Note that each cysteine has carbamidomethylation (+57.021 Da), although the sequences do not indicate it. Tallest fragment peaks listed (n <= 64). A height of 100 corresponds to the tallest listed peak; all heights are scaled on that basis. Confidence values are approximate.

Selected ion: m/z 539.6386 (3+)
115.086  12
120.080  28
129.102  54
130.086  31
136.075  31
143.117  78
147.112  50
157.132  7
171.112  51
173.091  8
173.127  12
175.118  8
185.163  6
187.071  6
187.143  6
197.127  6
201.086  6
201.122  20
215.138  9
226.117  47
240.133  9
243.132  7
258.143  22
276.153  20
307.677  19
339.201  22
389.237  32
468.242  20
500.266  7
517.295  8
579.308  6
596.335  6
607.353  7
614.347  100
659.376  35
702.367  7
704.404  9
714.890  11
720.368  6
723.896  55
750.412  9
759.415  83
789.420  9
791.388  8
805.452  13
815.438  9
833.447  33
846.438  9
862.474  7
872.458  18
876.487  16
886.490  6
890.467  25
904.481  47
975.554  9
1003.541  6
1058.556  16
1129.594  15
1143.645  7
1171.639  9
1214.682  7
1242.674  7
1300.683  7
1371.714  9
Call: VAELRYGTIPQLEK, confident
Molecular formula: C73H121N19O22
Error: +0.4 ppm
Intensity explained: 70%
Cleavages seen: 10 of 13
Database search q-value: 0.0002
Observed mass: 1615.894 Da
Interpreted peaks:
147.112: y1 +K
276.153: y2 +E
389.237: y3 +L
517.295: y4 +Q
614.347: y5 +P
307.677: y5^2
659.376: y11^2
723.896: y12^2 +E
759.415: y13^2 +A
171.112: b2 +VA
789.420: b7
890.467: b8 +T
129.102: y1-H2O
130.086: y1-NH3
258.143: y2-H2O
500.266: y4-NH3
596.335: y5-H2O
714.890: y12-H2O^2
750.412: y13-H2O^2
872.458: b8-H2O
143.117: a2
862.474: a8
173.091: AE-CO internal
187.143: TI-CO internal
197.127: TI-H2O internal
201.086: AE internal
215.138: TI internal
226.117: PQ internal
243.132: EL internal
339.201: IPQ internal
468.242: PQLE internal
136.075: immonium Y

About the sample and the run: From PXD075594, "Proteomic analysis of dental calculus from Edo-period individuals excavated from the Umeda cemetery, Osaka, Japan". Recorded for this sample: organism: Homo sapiens; material: dental calculus (archaeological). Enzyme used for proteolysis: trypsin. MS2 spectra: HCD, acquired on Q Exactive Plus.